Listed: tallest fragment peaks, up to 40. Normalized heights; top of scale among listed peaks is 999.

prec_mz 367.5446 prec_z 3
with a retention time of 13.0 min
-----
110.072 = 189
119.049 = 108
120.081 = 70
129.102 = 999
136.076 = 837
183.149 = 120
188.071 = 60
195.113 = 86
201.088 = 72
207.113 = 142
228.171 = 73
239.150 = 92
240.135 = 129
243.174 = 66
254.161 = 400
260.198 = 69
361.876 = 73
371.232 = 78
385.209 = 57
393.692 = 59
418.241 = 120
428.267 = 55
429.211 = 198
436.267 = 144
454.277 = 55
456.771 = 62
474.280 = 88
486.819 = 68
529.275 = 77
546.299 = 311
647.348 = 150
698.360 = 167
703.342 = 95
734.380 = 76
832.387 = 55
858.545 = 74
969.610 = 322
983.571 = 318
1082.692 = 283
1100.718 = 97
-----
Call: RPISTQRTAA
How sure: very strong
Mods: none
Formula: C45H81N17O15
Calculated mass: 1099.6098 Da
Error: +2.0 ppm
Bond coverage: 5 of 9
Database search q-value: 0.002
Stretches of unproven order: R1-P2, R7-A10
What each peak is: 418.241 -> y4; 546.299 -> y5; 647.348 -> y6; 734.380 -> y7; 254.161 -> b2; 454.277 -> b4; 529.275 -> y5-17; 436.267 -> b4-18

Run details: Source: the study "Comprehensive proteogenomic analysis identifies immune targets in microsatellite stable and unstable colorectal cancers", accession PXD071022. In terms of species, the sample is from Homo sapiens. Experimental condition: material: primary tumor tissue (colon); clinical group: colorectal adenocarcinoma; extract: HLA class I peptides (W6/32 immunoprecipitation). No protease digestion was performed before the peptides were measured. Acquisition was done on Orbitrap Ascend.